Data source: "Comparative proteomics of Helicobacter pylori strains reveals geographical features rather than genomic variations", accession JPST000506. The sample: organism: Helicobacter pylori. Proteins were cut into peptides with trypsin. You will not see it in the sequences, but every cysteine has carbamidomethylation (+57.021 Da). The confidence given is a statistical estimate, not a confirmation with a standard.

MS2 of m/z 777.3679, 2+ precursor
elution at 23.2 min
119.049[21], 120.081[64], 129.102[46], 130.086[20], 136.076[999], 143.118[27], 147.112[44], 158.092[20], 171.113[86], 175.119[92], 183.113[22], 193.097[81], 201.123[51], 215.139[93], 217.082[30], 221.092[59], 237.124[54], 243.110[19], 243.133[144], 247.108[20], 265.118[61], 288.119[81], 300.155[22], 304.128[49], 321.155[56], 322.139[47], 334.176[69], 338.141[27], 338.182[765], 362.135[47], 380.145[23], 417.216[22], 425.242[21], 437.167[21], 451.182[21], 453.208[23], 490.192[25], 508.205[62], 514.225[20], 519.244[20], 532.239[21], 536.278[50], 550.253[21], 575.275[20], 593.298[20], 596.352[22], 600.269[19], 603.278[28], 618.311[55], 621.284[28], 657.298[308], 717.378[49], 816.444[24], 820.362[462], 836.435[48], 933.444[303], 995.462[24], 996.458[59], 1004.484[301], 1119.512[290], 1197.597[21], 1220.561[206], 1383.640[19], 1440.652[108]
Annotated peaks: y1 +R 175.119; y2 +Y 338.182; y3 +D 453.208; y5 +GF 657.298; y6 +Y 820.362; y7 +L 933.444; y8 +A 1004.484; y9 +D 1119.512; y10 +T 1220.561; y12 +GY 1440.652; b2 +IG 171.113; b3 +Y 334.176; b5 +TD 550.253; b6 +A 621.284; y1-17 158.092; y2-17 321.155; b4-18 417.216; b5-18 532.239; b6-18 603.278; a2 143.118; a6 593.298; internal GY-28 193.097; internal TD 217.082; internal GY 221.092; internal YT-28 237.124; internal YT-18 247.108; internal YT 265.118; internal TDA 288.119; internal DAL 300.155; internal GYT-18 304.128; internal GYT 322.139; internal YTD-18 362.135; internal YTD 380.145; internal GYTD 437.167; internal YTDA 451.182; Imm-F 120.081; Imm-Y 136.076
Putative peptide: IGYTDALYGFDYR
Chance of being right: 99%
Elemental formula: C73H100N16O22
Calculated mass: 1552.7198 Da
Matched intensity: 83%
Bonds covered: 11 of 12
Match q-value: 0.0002
Species: Helicobacter pylori
Neutral mass: 1552.721 Da
Order not shown by the fragments: G9-F10